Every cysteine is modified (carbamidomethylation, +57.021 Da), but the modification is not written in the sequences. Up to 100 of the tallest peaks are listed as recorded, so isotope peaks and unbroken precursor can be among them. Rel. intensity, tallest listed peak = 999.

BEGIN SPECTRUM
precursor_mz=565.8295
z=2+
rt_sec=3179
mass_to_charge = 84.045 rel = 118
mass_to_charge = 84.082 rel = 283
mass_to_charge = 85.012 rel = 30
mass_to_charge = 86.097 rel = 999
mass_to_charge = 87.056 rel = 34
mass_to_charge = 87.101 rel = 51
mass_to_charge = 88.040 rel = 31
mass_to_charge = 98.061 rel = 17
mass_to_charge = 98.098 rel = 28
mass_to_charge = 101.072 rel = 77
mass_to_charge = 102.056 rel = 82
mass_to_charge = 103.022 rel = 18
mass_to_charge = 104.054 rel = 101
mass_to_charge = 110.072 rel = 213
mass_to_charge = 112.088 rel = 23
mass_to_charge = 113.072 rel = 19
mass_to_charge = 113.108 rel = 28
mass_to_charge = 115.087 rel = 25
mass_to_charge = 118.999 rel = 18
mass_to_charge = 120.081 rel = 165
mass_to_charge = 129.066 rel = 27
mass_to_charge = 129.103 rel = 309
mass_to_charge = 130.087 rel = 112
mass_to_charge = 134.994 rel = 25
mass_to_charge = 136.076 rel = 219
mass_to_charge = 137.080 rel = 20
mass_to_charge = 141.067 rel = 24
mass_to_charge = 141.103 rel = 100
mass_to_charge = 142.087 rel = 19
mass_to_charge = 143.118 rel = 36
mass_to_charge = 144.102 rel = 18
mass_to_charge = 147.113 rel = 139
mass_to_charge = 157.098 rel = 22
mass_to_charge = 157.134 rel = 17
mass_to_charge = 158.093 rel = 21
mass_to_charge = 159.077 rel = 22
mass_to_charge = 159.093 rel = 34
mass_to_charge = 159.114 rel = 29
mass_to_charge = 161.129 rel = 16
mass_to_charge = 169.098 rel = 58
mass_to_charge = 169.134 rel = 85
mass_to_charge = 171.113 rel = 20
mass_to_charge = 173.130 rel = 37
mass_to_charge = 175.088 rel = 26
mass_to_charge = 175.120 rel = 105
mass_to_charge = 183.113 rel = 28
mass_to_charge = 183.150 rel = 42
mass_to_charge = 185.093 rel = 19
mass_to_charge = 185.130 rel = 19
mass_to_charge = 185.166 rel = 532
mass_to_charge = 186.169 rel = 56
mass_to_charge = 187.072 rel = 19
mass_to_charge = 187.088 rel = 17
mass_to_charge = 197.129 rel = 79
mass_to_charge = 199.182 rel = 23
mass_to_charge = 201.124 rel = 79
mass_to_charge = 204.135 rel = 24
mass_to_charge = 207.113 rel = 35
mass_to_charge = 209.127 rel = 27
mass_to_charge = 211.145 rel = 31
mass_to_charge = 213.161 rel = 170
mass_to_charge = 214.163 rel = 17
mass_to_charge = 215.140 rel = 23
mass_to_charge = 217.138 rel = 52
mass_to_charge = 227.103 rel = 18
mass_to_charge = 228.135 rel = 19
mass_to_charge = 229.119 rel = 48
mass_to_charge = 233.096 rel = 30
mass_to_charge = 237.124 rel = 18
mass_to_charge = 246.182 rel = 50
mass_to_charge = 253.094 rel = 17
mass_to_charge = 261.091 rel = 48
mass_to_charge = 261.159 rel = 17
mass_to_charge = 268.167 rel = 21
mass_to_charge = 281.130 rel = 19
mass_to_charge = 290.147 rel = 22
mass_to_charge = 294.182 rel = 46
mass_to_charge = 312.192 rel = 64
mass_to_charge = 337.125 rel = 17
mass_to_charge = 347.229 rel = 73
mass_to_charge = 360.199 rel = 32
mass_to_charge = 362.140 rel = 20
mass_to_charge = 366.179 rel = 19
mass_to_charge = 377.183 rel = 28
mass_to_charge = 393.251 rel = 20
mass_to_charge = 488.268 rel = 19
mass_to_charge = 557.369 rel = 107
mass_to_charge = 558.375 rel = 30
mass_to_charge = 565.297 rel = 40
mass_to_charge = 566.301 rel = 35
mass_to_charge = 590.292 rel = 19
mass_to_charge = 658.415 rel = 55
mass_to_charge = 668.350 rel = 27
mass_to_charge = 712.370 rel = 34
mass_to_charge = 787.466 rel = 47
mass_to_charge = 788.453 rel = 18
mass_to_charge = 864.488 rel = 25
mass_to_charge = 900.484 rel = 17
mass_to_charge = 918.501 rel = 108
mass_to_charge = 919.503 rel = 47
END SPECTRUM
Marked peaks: y1+ (147.11) | y2+ (246.18) | y3+ (347.23) | y5+ (557.37) | y6+ (658.42) | y7+ (787.47) | y8+ (918.50) | b2+ (213.16) | y1-H2O+ (129.10) | y1-NH3+ (130.09) | y8-H2O+ (900.48) | a2+ (185.17) | int. TPI-H2O (294.18) | int. TPI (312.19) | int. MET (362.14) | immonium E-H2O (84.05) | immonium K-NH3 (84.08) | immonium L/I (86.10) | immonium E (102.06) | immonium M (104.05) | immonium L/I isotope (87.10) | a2+ isotope (186.17) | b2+ isotope (214.16) | y5+ isotope (558.38) | y8+ isotope (919.50)
Best match: VIMETPITVK (confidence 0.99)
Modified residues: none
Backbone bonds with an ion: 7 of 9
Protein: Translation initiation factor IF-2 (infB, Q1Q1G5)
Protein positions: 157-166
Protein's organism: Kuenenia stuttgartiensis
Precursor neutral mass: 1129.644 Da

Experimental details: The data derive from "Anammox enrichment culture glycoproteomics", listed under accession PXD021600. The study's record names Candidatus Kuenenia stuttgartensis and Candidatus Brocadia sapporoensis. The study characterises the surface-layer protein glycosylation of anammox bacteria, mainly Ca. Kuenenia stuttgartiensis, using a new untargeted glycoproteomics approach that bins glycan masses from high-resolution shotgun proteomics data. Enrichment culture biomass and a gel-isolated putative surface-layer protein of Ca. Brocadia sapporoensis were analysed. The protease used was trypsin. Fragmentation: HCD; instrument: Q Exactive.